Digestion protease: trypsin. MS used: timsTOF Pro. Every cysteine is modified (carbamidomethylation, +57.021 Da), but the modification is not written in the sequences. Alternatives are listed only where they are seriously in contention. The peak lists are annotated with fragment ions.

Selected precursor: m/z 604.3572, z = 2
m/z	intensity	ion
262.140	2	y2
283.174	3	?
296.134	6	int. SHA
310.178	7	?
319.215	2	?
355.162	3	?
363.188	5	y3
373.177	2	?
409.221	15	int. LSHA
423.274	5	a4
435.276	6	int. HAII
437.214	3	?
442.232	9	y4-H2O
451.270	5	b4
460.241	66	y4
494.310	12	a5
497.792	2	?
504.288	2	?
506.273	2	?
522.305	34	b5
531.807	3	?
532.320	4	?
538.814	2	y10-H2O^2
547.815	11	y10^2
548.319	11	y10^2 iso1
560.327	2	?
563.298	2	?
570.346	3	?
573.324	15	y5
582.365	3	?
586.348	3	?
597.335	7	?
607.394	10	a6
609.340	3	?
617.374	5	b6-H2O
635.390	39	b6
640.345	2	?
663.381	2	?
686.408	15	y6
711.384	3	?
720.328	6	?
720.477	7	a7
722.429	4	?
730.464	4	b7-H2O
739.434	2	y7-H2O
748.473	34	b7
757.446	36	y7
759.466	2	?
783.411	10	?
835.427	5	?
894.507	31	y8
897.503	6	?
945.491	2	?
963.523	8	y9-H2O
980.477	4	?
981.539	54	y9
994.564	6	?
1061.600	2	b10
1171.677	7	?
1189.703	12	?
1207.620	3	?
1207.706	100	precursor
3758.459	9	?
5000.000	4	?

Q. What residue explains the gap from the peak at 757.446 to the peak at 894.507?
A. The residue mass of histidine (H) is 137.059, which matches the gap of 137.061.

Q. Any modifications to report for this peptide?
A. Modifications to report: none.

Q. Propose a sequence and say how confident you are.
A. LLSHAIIPTDK
Confidence: very high, 99%

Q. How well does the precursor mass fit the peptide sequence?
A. m/z (calc) = 604.3559; error = +2.2 ppm.

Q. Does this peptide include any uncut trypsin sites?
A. None were missed.

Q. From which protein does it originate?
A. Uncharacterized protein (BJG266_LOCUS20670, A0A818FS20, Adineta steineri), residues 435 to 445 (other genes whose proteins hold it: 1).

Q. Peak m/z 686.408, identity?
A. m/z 686.408 is identified as y6, representing the last 6 residues (IIPTDK), charge 1+.